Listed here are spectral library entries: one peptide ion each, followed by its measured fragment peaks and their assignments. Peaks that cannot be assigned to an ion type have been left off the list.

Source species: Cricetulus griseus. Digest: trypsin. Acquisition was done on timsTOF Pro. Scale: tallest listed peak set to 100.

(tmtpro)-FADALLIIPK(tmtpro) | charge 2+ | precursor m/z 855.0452
523.319	1	b2
548.372	22	y2
638.343	5	b3
661.455	6	y3
709.384	5	b4
774.536	4	y4
822.467	8	b5
887.624	3	y5
907.554	1	a6
935.554	8	b6
1048.634	8	b7
1071.746	2	y7
1161.720	5	b8
1709.082	100	parent
Certainty: secure

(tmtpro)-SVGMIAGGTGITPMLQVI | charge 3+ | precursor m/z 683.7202
341.217	19	y3-H2O
392.242	5	b1
470.243	5	internal-PMLQ
548.335	42	b3
569.312	5	internal-PMLQV
651.379	24	a4
679.374	100	b4
764.467	6	a5
792.458	44	b5
863.494	21	b6
920.515	10	b7
1078.585	4	b9
1135.613	5	b10
Certainty: secure

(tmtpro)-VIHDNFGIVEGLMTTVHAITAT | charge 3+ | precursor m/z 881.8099
110.072	96	imm H
404.284	10	b1
442.258	8	b5++
517.369	7	b2
613.333	11	y6
650.368	34	b9++
734.903	10	b11-NH3++
799.949	7	b12++
865.465	8	b13++
1087.585	100	b7
1172.670	63	a8
1200.672	82	b8
1411.765	8	b10-NH3
1428.782	47	b10
1485.795	28	b11
1914.012	12	b15-H2O
Certainty: secure